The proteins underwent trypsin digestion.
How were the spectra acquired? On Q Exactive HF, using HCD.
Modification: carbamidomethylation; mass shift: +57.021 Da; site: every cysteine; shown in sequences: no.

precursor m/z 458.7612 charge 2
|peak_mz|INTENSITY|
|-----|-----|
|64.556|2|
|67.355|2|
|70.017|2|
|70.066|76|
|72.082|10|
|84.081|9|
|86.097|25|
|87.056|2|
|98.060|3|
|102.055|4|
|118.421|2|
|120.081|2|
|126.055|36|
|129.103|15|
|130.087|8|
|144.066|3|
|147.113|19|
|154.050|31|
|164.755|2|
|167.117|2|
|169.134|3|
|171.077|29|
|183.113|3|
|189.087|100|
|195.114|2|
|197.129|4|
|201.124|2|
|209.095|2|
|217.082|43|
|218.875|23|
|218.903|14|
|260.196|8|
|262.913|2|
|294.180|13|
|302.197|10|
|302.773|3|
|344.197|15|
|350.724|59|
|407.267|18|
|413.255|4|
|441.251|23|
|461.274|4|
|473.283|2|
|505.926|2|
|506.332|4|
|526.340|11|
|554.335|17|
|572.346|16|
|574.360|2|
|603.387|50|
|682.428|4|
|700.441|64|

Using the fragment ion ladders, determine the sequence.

At charge 2+, a precursor m/z of 458.7612 gives a neutral mass of 915.508 Da.

y ladder, read from the C-terminal end, beginning with water plus a proton (19.018):
y1 147.113: +128.095 = K
y2 260.196: +113.083 = L/I
y3 407.267: +147.071 = F
y4 506.332: +99.065 = V
y5 603.387: +97.055 = P
y6 700.441: +97.054 = P
The last y ion falls 216.07 short of MH+, which corresponds to maybe D + T, or E + S; order not shown

Combined: [216.07 Da]PPVFLK. These steps give only the mass of each gap. I and L are not distinguished.

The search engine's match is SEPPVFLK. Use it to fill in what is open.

Gap 216.07 -> SE (216.075)
Whole peptide: calculated 915.507 Da, measured 915.508.

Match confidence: 0.99
Fragment matches:
P immonium: 70.07
V immonium: 72.08
K-NH3 immonium: 84.08
L/I immonium: 86.10
E immonium: 102.06
F immonium: 120.08
y1-H2O: 129.10
y1-NH3: 130.09
y1: 147.11
int(PP-CO): 167.12
int(PV-CO): 169.13
a2: 189.09
int(PP): 195.11
int(PV): 197.13
b2: 217.08
y2: 260.20
int(PPV): 294.18
y5^2: 302.20
int(PVF): 344.20
y6^2: 350.72
y3: 407.27
int(PPVF): 441.25
y4: 506.33
int(PPVFL): 554.34
y5: 603.39
y6: 700.44